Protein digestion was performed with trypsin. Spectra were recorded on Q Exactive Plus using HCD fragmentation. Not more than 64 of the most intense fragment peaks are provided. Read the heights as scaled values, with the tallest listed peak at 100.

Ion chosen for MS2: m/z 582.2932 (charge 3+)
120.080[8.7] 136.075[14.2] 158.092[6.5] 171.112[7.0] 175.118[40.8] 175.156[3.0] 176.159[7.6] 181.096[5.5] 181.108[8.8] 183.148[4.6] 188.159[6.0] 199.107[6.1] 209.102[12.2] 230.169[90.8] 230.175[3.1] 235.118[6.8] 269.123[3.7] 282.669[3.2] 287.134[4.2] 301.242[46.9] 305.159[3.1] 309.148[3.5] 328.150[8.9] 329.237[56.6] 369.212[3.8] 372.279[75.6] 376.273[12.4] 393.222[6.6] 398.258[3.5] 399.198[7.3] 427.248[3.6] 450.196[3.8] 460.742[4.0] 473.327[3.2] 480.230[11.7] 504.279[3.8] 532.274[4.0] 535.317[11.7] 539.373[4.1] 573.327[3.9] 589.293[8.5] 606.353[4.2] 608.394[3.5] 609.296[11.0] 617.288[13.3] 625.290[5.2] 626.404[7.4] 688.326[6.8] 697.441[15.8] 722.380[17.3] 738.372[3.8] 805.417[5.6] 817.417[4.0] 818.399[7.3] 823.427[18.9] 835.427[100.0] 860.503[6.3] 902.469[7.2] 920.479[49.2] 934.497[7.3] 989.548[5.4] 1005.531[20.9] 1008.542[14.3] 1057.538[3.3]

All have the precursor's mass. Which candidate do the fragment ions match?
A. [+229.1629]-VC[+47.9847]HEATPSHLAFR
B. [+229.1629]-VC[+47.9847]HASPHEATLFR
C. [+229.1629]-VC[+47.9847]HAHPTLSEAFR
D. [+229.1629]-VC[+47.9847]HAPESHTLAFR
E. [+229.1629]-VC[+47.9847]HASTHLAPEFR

Answer: C
Matched b and y ion counts: 6 for A, 7 for B, 13 for C, 8 for D and 7 for E.

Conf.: 0.90
Fragment annotation: y1+ 175.12; y3+ 393.22; y5+ 609.30; y6+ 722.38; y7+ 823.43; y8+ 920.48; y8++ 460.74; y9+ 1057.54; b1+ 329.24; b2+ 480.23; b3+ 617.29; b3++ 309.15; b4+ 688.33; y1-NH3+ 158.09; y2-NH3+ 305.16; y7-H2O+ 805.42; y8-H2O+ 902.47; a1+ 301.24; a3+ 589.29; imm F 120.08; whole tag 230.17